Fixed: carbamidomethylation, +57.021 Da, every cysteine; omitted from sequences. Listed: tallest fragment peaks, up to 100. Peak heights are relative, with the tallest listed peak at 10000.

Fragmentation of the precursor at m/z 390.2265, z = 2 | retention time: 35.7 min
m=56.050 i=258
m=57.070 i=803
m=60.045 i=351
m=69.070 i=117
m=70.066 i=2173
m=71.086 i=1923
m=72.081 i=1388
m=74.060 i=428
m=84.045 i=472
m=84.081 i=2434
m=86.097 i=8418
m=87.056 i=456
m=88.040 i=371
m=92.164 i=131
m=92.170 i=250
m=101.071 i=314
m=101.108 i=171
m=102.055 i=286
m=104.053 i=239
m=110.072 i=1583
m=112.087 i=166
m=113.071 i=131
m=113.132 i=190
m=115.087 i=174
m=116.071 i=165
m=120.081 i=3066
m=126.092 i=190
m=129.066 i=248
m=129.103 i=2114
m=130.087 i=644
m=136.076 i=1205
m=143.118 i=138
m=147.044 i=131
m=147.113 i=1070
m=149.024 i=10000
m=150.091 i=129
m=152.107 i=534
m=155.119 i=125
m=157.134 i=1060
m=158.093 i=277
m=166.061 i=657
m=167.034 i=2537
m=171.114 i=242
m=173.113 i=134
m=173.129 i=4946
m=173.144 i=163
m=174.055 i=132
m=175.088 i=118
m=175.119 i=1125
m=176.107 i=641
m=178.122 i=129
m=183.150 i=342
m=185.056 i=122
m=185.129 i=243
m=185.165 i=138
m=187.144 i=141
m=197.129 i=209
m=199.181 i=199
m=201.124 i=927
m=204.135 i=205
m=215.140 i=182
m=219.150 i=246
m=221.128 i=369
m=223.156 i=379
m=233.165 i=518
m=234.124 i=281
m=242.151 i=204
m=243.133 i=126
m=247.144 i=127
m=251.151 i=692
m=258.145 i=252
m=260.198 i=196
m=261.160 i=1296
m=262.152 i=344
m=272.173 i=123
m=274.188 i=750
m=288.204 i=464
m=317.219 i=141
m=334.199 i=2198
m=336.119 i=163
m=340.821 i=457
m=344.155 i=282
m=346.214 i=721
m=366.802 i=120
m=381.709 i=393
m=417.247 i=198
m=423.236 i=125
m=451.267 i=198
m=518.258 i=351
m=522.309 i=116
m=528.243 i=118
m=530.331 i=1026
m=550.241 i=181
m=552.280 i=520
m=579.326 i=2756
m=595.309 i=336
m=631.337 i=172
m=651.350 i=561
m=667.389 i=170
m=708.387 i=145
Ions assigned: {"a1": 60.045, "immonium L/I": 86.097, "immonium R-NH3": 112.087, "immonium Y": 136.076, "y1-NH3": 158.093, "a2": 173.129, "y1": 175.119, "b2": 201.124, "LGA internal": 242.151, "b3": 258.145, "precursor-NH3 2+": 381.709, "y3": 451.267, "y4": 522.309, "y5": 579.326}
Peptide candidates:
- SLGALYR (0.75)
- VTGFLSR (0.05)
Different peptides fit this precursor.
Measured neutral mass: 778.438 Da

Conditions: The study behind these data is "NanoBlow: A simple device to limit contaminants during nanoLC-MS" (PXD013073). This sample is of Mus musculus origin. Digestion enzyme: trypsin. Setup: Q Exactive, HCD.